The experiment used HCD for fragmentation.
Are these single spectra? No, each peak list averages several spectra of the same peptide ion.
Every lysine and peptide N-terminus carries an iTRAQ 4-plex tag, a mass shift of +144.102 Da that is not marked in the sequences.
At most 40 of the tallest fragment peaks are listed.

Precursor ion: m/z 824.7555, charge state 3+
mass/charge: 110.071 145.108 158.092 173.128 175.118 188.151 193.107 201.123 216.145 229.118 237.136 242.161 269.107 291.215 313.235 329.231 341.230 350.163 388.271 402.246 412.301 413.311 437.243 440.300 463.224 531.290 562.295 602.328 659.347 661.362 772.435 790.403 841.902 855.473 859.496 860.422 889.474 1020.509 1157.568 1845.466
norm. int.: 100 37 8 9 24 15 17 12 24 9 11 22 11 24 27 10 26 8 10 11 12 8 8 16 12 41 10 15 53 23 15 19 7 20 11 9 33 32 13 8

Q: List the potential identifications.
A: ALSDAGLTVEDVHMVEVVGSGSR, firm

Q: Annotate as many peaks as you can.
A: 175.118: y1+; 463.224: y5+; 562.295: y6+; 661.362: y7+; 790.403: y8+; 889.474: y9+; 1020.509: y10+; 1157.568: y11+; 216.145: b1+; 329.231: b2+; 531.290: b4+; 602.328: b5+; 659.347: b6+; 772.435: b7+; 158.092: y1-NH3+; 855.473: b8-H2O+; 188.151: a1+; 388.271: a3+; 173.128: int. LS-CO; 201.123: int. LS; 229.118: int. VE; 237.136: int. VH; 269.107: int. HM; 110.071: Imm-H; 145.108: whole tag

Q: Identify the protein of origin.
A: Heat shock 70 kDa protein 15 (HSP70-15, F4HQD4), residues 321 to 343.

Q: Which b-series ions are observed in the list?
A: b1, b2, b4, b5, b6 and b7.